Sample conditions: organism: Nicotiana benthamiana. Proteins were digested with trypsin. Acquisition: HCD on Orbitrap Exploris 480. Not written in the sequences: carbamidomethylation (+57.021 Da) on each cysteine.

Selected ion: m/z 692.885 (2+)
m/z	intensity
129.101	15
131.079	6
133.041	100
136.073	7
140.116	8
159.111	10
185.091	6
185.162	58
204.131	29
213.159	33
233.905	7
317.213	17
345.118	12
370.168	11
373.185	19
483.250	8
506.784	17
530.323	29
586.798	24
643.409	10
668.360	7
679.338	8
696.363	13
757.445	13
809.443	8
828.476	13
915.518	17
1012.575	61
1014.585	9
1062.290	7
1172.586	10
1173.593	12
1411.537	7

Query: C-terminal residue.
It is lysine (K).

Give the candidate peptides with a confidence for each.
1) LVCPSANIGGVIGK 99%

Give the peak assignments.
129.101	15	y1-H2O
131.079	6	?
133.041	100	imm(C(cam))
136.073	7	?
140.116	8	?
159.111	10	?
185.091	6	internal PS
185.162	58	a2
204.131	29	y2
213.159	33	b2
233.905	7	?
317.213	17	y3
345.118	12	internal CPS
370.168	11	internal PSAN
373.185	19	b3
483.250	8	internal PSANI
506.784	17	y11²⁺
530.323	29	y6
586.798	24	y12²⁺
643.409	10	y7
668.360	7	?
679.338	8	?
696.363	13	?
757.445	13	y8
809.443	8	?
828.476	13	y9
915.518	17	y10
1012.575	61	y11
1014.585	9	?
1062.290	7	?
1172.586	10	y12
1173.593	12	y12+i
1411.537	7	?